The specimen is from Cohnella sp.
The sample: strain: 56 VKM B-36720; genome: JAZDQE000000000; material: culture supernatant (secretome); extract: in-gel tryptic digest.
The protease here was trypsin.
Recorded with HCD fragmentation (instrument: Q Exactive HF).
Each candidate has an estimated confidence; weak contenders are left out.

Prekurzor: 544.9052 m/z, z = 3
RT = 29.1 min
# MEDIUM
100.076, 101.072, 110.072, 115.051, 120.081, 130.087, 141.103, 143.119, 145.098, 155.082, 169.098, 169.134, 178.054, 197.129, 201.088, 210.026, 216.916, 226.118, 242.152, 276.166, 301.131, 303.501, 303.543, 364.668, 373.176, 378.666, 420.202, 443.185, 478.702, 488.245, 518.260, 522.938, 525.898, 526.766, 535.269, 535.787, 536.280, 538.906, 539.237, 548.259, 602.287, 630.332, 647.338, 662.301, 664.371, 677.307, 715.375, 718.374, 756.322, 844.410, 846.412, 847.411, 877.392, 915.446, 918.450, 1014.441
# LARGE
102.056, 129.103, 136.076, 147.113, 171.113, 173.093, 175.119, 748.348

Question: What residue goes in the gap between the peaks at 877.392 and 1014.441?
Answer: The peaks are 137.049 apart, matching histidine (H) with residue mass 137.059.

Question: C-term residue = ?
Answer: R, arginine.

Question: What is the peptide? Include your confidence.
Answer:
#1 GGGFHYHEAEQMNR (99%)

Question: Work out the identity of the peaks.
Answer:
101.072: imm. Q
102.056: imm. E
110.072: imm. H
115.051: b2
120.081: imm. F
136.076: imm. Y
175.119: y1
301.131: b4-H2O
378.666: b7^2
420.202: y3
443.185: b8^2
478.702: b9^2
525.898: y13^3
538.906: p-H2O^3
539.237: p-NH3^3
548.259: y4
677.307: y5
748.348: y6
756.322: b7
877.392: y7
1014.441: y8